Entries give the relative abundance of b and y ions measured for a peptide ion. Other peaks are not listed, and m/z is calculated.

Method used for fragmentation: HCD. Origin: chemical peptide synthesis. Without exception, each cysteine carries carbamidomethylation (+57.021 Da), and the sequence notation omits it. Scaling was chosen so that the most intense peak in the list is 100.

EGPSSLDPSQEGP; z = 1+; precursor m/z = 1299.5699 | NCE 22
[430.193, 2] y4
[517.225, 2] y5
[614.278, 100] y6
[686.299, 8] b7
[729.305, 22] y7
[783.352, 2] b8
[842.389, 5] y8
[870.384, 4] b9
[929.421, 5] y9
[998.443, 14] b10
[1113.506, 13] y11
[1127.485, 38] b11
[1170.527, 1] y12
[1184.507, 23] b12

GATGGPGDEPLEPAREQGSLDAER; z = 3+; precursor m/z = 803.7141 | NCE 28
[129.066, 1] b2
[175.119, 6] y1
[230.114, 4] b3
[287.135, 1] b4
[344.156, 6] b5
[375.199, 13] y3
[580.786, 1] y10++
[613.258, 1] b8
[664.831, 43] y12++
[690.342, 4] y6
[729.353, 8] y13++
[742.300, 1] b9
[747.363, 4] y7
[785.895, 7] y14++
[834.421, 100] y15++
[898.942, 35] y16++
[956.456, 14] y17++
[984.966, 20] y18++
[1004.464, 1] y9
[1033.493, 47] y19++
[1053.490, 2] b22++
[1062.004, 17] y20++
[1090.514, 20] y21++
[1141.038, 4] y22++

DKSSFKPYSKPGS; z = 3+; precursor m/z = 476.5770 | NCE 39
[106.050, 40] y1
[163.071, 4] y2
[244.129, 30] b2
[260.124, 100] y3
[331.161, 10] b3
[368.187, 38] y7++
[388.219, 19] y4
[432.235, 18] y8++
[475.251, 39] y5
[477.240, 45] b8++
[549.285, 9] y10++
[592.801, 11] y11++
[638.314, 37] y6
[693.357, 4] b6
[735.367, 80] y7

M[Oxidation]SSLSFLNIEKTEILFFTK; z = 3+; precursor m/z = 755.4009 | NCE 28
[147.113, 8] y1
[235.075, 60] b2
[248.160, 17] y2
[322.107, 13] b3
[395.229, 13] y3
[522.223, 4] b5
[542.297, 16] y4
[563.829, 6] y9++
[628.350, 3] y10++
[655.381, 13] y5
[669.291, 3] b6
[684.892, 6] y11++
[741.914, 22] y12++
[748.869, 3] b13++
[768.465, 9] y6
[782.375, 3] b7
[798.456, 23] y13++
[871.990, 30] y14++
[896.418, 3] b8
[897.508, 11] y7
[915.506, 100] y15++
[972.048, 43] y16++
[998.556, 22] y8
[1015.564, 65] y17++
[1059.080, 31] y18++
[1126.651, 11] y9
[1255.693, 13] y10
[1368.777, 5] y11
[1482.820, 6] y12

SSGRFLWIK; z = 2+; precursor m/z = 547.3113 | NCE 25
[147.113, 80] y1
[175.071, 4] b2
[260.197, 43] y2
[324.677, 1] b6++
[388.194, 3] b4
[417.716, 28] b7++
[446.276, 15] y3
[474.259, 10] b8++
[503.795, 4] y8++
[535.262, 3] b5
[559.360, 3] y4
[648.346, 27] b6
[706.429, 3] y5
[834.426, 96] b7
[947.510, 100] b8

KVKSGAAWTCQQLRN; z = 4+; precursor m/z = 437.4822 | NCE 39
[133.061, 80] y1
[228.171, 18] b2
[289.162, 54] y2
[356.266, 20] b3
[402.246, 100] y3
[414.740, 20] b8++
[465.264, 18] b9++
[530.305, 86] y4
[540.275, 32] y14+++
[571.356, 20] b6
[624.301, 40] y10++
[642.393, 40] b7
[658.363, 42] y5
[828.473, 16] b8
[929.520, 13] b9

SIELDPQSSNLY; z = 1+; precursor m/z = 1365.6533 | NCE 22
[558.277, 6] b5
[783.388, 15] b7
[808.384, 100] y7
[870.420, 16] b8
[923.411, 19] y8
[957.452, 19] b9
[1036.495, 10] y9
[1071.495, 20] b10
[1165.537, 10] y10
[1184.579, 84] b11

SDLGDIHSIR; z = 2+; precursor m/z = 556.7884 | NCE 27
[175.119, 9] y1
[203.066, 17] b2
[288.203, 5] y2
[313.193, 7] y5++
[316.150, 9] b3
[370.706, 6] y6++
[373.172, 4] b4
[375.235, 27] y3
[399.217, 30] y7++
[455.759, 100] y8++
[488.199, 13] b5
[512.294, 43] y4
[513.272, 15] y9++
[601.283, 4] b6
[625.378, 28] y5
[738.342, 7] b7
[740.405, 17] y6
[797.426, 73] y7
[825.374, 2] b8
[910.510, 18] y8
[938.458, 2] b9
[1025.537, 1] y9

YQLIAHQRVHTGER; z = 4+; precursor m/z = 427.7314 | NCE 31
[175.119, 9] y1
[181.095, 23] y3++
[231.619, 1] y4++
[292.129, 13] b2
[300.148, 2] y5++
[304.162, 1] y2
[349.683, 1] y6++
[361.183, 5] y3
[373.864, 21] y9+++
[397.543, 26] y10+++
[405.213, 2] b3
[416.232, 2] b10+++
[427.730, 11] b7++
[427.733, 11] y7++
[435.237, 19] y11+++
[462.231, 10] y4
[472.932, 28] y12+++
[491.762, 33] y8++
[505.780, 1] b8++
[515.618, 1] y13+++
[560.292, 39] y9++
[595.810, 100] y10++
[599.290, 4] y5
[652.353, 35] y11++
[674.368, 1] b11++
[698.358, 3] y6
[708.895, 3] y12++

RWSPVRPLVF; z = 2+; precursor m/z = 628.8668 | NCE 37
[166.086, 100] y1
[265.155, 13] y2
[343.188, 8] b2
[391.725, 31] b6++
[430.220, 21] b3
[475.292, 9] y4
[496.793, 17] b8++
[546.327, 17] b9++
[626.341, 29] b5
[631.393, 3] y5
[782.442, 2] b6
[827.514, 25] y7
[914.546, 34] y8
[1100.625, 38] y9

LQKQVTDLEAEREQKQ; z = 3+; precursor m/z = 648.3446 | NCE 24
[147.076, 22] y1
[242.150, 40] b2
[275.171, 6] y2
[344.690, 3] y5++
[370.245, 4] b3
[403.230, 3] y3
[407.227, 2] b7++
[444.730, 2] y7++
[463.769, 2] b8++
[498.303, 8] b4
[509.252, 2] y8++
[528.290, 3] b9++
[565.794, 11] y9++
[597.372, 4] b5
[623.307, 2] y10++
[673.831, 16] y11++
[723.365, 22] y12++
[770.902, 9] b13++
[787.394, 51] y13++
[813.446, 6] b7
[817.416, 3] y6
[834.931, 12] b14++
[851.442, 100] y14++
[888.453, 4] y7
[898.979, 34] b15++
[915.471, 5] y15++
[1017.496, 2] y8
[1055.573, 2] b9
[1130.580, 1] y9

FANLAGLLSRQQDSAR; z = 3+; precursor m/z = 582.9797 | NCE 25
[175.119, 1] y1
[219.113, 18] b2
[333.156, 21] b3
[333.188, 3] y3
[430.720, 2] y7++
[446.240, 11] b4
[448.215, 1] y4
[474.236, 6] y8++
[517.277, 8] b5
[530.778, 9] y9++
[574.298, 2] b6
[587.320, 5] y10++
[615.831, 77] y11++
[651.350, 100] y12++
[704.332, 1] y6
[707.892, 27] y13++
[764.913, 76] y14++
[800.432, 18] y15++